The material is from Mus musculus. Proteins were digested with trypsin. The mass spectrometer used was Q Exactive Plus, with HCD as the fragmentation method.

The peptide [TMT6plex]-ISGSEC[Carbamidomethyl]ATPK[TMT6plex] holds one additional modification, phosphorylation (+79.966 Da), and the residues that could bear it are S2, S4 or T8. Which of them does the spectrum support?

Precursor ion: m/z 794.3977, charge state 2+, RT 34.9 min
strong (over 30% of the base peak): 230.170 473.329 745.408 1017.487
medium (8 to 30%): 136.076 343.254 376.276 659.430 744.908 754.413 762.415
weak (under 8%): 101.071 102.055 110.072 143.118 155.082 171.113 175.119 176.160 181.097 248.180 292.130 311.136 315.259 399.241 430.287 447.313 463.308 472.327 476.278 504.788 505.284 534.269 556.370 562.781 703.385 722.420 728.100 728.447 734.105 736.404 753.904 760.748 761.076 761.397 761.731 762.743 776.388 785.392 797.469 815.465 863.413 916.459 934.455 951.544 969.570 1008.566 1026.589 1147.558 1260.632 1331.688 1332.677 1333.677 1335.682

Answer: T8 ([TMT6plex]-ISGSEC[Carbamidomethyl]AT[Phospho]PK[TMT6plex]). It is T8, and not S4, that fits b(5) at 703.385, b(6) at 863.413 and b(7) at 934.455. With the modification on T8 there is a fit to b(2) at 430.287, b(5) at 703.385 and b(7) at 934.455; with it on S2 there is not.

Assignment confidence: very strong, 99%
Matched peaks:
m/z 102.055: imm E
m/z 230.170: whole tag
m/z 315.259: a(1)
m/z 343.254: b(1)
m/z 376.276: y(1)
m/z 430.287: b(2)
m/z 473.329: y(2)
m/z 556.370: y(3)-H3PO4
m/z 703.385: b(5)
m/z 745.408: p-H3PO4++
m/z 785.392: p-H2O++
m/z 863.413: b(6)
m/z 934.455: b(7)
m/z 1017.487: b(8)-H3PO4
m/z 1147.558: y(9)-H3PO4